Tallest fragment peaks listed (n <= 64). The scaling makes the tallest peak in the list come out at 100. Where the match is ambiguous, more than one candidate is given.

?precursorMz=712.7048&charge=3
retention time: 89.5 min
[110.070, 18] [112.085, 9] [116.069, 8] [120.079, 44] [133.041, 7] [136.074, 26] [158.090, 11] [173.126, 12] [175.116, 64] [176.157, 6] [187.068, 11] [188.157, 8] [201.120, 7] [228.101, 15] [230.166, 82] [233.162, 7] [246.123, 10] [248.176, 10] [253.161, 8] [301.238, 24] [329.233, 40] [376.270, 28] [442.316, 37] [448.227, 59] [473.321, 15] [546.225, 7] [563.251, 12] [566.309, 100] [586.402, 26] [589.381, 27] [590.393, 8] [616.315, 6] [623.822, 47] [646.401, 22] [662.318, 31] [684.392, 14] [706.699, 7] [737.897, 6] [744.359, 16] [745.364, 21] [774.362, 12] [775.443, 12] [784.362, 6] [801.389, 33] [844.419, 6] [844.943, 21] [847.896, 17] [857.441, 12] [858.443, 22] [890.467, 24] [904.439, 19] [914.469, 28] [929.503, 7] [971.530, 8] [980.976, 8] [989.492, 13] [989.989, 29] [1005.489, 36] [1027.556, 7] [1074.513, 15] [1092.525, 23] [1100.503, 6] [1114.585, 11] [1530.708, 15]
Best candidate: [+229.1629]-VLFGEDDSLLRVDC[+57.0215]IR
Confidence: secure, 99%
PTMs: a TMT 6/10/11-plex tag on the N-terminus and carbamidomethylation on C14 | Chemical formula: C90[13C]4H155N24[15N]O29S | Precursor mass error: -15.1 ppm | Explained intensity: 72% | Bond coverage: 12 of 15 | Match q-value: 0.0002 | Source protein: Ubiquitin carboxyl-terminal hydrolase BAP1 (Bap1, Q99PU7) | Protein positions: 529-544 | Taxon: Mus musculus | Measured neutral mass: 2135.093 Da | Stretches of unproven order: L9-R11, C14-I15
Assignments:
y1: 175.12
y3: 448.23
y4: 563.25
y5: 662.32
y9++: 566.31
y10++: 623.82
y13++: 774.36
y14++: 847.90
y15++: 904.44
b1: 329.23
b2: 442.32
b3: 589.38
b4: 646.40
b5: 775.44
b6: 890.47
b7: 1005.49
b8: 1092.53
b11++: 737.90
b13++: 844.94
y1-NH3: 158.09
y4-NH3: 546.23
y6-NH3: 801.39
y7-NH3: 914.47
y8-NH3: 1027.56
y9-NH3: 1114.59
y13-NH3: 1530.71
b8-H2O: 1074.51
a1: 301.24
precursor-H2O+++: 706.70
SL-CO internal: 173.13
GE internal: 187.07
SL internal: 201.12
imm(R-NH3): 112.09
imm(F): 120.08
imm(C(cam)): 133.04
intact tag: 230.17

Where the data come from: Taxon: Mus musculus. The study tests whether sitagliptin, an antidiabetic drug, reduces L-dopa-induced dyskinesia in a mouse model of Parkinson's disease made by unilateral 6-OHDA lesion. Lesioned mice received L-dopa with vehicle or with sitagliptin for 11 days, and striatal proteomes were compared by TMT 11-plex labelling with high-pH fractionation. The sample: run type: fraction series; material: striatum; mixed conditions: vehicle + L-dopa and sitagliptin + L-dopa; fraction: fraction 03. Protease: trypsin. Note that the data were acquired on Orbitrap Exploris 240 with HCD fragmentation.